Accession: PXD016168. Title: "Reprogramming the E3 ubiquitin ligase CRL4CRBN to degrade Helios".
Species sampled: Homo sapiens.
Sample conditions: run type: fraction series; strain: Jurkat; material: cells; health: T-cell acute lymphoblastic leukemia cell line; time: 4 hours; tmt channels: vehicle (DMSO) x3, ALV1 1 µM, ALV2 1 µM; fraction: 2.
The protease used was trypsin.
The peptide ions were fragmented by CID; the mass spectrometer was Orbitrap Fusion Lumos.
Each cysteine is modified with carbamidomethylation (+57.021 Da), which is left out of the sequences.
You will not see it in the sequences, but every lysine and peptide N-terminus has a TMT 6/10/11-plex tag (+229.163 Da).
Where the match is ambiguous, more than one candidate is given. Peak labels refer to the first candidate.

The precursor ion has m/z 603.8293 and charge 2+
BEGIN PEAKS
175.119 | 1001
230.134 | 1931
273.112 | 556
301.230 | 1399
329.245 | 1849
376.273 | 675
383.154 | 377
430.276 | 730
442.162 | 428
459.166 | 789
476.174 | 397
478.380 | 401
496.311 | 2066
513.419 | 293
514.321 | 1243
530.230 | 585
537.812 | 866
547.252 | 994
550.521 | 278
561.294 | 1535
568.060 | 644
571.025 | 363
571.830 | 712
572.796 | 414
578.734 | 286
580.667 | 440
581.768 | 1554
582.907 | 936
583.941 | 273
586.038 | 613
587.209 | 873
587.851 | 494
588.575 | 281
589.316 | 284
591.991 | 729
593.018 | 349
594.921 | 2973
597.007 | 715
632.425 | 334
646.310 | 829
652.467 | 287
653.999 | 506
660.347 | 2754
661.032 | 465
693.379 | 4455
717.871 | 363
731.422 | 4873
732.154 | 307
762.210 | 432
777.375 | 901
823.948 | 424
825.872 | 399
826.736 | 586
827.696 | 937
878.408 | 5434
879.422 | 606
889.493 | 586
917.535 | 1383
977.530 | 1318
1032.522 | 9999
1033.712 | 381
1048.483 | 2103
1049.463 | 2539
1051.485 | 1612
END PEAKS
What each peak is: {"y1": 175.119, "y2-NH3": 273.112, "a1": 301.230, "b1": 329.245, "b2": 430.276, "y4-NH3": 530.230, "y4": 547.252, "y5": 646.310, "b5": 731.422, "y6": 777.375, "y7": 878.408, "y7 isotope": 879.422, "a6": 889.493, "b6": 917.535, "b7": 1032.522}
Likeliest peptide: VTMVAWDR
Match confidence: 99%
Cleavages seen: 7 of 7
Observed mass: 1205.644 Da